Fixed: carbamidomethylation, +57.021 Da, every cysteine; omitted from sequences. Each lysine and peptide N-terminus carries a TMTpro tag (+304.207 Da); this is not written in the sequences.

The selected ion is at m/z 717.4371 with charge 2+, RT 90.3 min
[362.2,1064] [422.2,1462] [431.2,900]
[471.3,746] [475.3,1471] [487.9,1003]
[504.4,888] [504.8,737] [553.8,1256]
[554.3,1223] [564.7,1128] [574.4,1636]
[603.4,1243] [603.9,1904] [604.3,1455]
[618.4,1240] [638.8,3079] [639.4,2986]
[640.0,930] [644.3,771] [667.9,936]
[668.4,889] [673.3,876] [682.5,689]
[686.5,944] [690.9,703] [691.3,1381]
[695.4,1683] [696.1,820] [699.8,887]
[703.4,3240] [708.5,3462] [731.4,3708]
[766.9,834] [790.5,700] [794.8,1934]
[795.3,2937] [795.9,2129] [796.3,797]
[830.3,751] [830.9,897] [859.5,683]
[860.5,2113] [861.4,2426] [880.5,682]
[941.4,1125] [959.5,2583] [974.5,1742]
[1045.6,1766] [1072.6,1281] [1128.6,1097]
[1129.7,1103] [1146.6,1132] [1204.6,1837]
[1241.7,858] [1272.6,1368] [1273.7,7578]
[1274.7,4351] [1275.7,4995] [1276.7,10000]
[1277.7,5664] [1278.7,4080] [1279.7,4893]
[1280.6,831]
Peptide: GLVESALATLR, probability 99%
Modified residues: only the fixed ones
Elemental formula: C57[13C]7H113N15[15N]2O19
Explained intensity: 26%
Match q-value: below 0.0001
Neutral mass: 1432.860 Da
Order not fixed by the main ion series: L10-R11
Annotation:
ion	m/z
y6	644.3
y7	731.4
y8	860.5
y9	959.5
y10	1072.6
b1	362.2
b2	475.3
b3	574.4
b4	703.4
b5	790.5
b6	861.4
b7	974.5
b8	1045.6
b9	1146.6
y9-H2O++	471.3
b9-H2O	1128.6
b10-H2O	1241.7
prec-H2O++	708.5

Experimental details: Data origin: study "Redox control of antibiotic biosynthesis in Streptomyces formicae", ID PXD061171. The sample comes from Streptomyces formicae. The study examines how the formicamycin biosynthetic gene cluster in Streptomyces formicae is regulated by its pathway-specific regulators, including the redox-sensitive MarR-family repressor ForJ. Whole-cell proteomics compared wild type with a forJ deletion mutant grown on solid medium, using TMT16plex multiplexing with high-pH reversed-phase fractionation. Conditions of this sample: material: whole-cell biomass; medium: SFM agar; time: 5 days growth. The peptides result from digestion with trypsin. Fragment spectra were generated by CID and measured on Orbitrap Eclipse. Fragment m/z values are accurate only to about 0.5.